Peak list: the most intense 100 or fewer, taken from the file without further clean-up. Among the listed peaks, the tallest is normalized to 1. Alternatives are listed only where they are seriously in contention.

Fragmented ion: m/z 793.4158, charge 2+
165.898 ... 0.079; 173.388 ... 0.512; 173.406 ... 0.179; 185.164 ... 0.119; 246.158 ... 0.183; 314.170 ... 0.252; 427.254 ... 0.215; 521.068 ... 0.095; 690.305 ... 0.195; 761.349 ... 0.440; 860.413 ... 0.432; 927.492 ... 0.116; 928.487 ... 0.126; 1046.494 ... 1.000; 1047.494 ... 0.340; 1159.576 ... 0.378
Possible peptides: {"ELALLWVADDVDAR": "confident"}
Modified residues: none | Monoisotopic mass: 1584.8148 Da | Precursor error: +1.4 ppm | Share of listed intensity explained: 74% | Taxon: Ferrimicrobium acidiphilum | Order not fixed by the main ion series: E1-A3, D9-D12, A13-R14
Explained peaks: 246.158: y2 | 314.170: b3 | 427.254: b4 | 690.305: y6 | 761.349: y7 | 860.413: y8 | 1046.494: y9 | 1047.494: y9 isotope | 1159.576: y10

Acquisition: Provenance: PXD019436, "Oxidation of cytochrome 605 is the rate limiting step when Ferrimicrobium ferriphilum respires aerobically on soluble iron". Taxonomy: Ferrimicrobium acidiphilum DSM 19497. Recorded for this sample: run type: fraction series; strain: DSM 19497; material: cells; fraction: basic reverse phase fraction 10. Proteins were cut into peptides with trypsin. Acquisition: HCD on Orbitrap Fusion.